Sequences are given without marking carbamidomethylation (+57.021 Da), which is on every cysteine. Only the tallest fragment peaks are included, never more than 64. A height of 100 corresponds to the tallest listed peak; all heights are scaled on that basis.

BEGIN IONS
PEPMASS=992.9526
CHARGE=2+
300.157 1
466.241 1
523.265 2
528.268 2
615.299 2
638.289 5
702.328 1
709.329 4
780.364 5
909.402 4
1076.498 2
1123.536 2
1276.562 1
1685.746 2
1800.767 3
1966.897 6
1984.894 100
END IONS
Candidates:
1. ALDLDSSCK(+86.04)EAADGYQR | 0.90
Calculated mass: 1983.8844 Da | Error: +3.2 ppm | Matched intensity: 96% | Bond coverage: 12 of 16
Peak identities: 466.241 y3; 523.265 y4; 638.289 y5; 709.329 y6; 780.364 y7; 909.402 y8; 1123.536 y9; 1685.746 y14; 1800.767 y15; 300.157 b3; 528.268 b5; 615.299 b6; 702.328 b7; 1076.498 b9; 1276.562 b11; 1984.894 p

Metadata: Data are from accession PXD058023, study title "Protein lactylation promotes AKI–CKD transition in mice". Biological source: Mus musculus. Experimental condition: material: kidney. The digestion used trypsin. Instrument = timsTOF Pro. Processing: isotope clusters collapsed and converted to charge 1; other peaks left as measured.